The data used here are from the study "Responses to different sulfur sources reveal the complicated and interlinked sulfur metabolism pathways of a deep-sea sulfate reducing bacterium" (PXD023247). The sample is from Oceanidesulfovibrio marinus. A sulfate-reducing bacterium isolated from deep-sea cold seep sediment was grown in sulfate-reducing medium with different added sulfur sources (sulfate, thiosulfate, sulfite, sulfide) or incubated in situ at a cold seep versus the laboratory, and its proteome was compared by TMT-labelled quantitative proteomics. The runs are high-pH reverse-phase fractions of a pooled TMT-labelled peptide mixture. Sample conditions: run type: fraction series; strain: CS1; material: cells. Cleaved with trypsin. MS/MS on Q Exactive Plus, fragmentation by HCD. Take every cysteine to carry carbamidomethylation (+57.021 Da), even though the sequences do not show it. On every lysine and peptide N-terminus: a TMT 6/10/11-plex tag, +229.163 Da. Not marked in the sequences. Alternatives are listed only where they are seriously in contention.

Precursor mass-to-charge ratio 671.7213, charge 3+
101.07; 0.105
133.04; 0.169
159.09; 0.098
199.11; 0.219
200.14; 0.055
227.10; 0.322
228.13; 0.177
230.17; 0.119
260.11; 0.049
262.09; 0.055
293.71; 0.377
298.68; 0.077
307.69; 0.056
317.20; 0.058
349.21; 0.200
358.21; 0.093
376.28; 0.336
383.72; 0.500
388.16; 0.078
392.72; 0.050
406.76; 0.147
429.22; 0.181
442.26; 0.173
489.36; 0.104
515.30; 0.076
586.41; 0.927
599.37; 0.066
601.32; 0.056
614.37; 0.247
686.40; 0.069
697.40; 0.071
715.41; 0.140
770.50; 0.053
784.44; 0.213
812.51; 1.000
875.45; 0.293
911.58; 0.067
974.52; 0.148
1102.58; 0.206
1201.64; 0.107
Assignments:
* 376.28 = y1 +K
* 489.36 = y2 +L
* 586.41 = y3 +P
* 293.71 = y3^2
* 812.51 = y5 +PE
* 406.76 = y5^2
* 911.58 = y6 +V
* 317.20 = b1 +S
* 515.30 = b3 +PT
* 614.37 = b4 +V
* 875.45 = b6 +TC
* 974.52 = b7 +V
* 1102.58 = b8 +Q
* 1201.64 = b9 +V
* 199.11 = internal PT
* 200.14 = internal VQ-CO
* 227.10 = internal PE
* 228.13 = internal VQ
* 260.11 = internal CV
* 262.09 = internal TC
* 388.16 = internal CVQ
* 101.07 = imm Q
* 133.04 = imm C(cam)
* 230.17 = intact tag
Top hit: SPTVTCVQVPEPLK
Probability correct: 99%
Elemental formula: C84[13C]8H155N19[15N]2O26S; Calculated monoisotopic mass: 2012.1382 Da; Precursor error: +1.9 ppm; Matched intensity: 72%; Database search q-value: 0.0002; Neutral mass: 2012.142 Da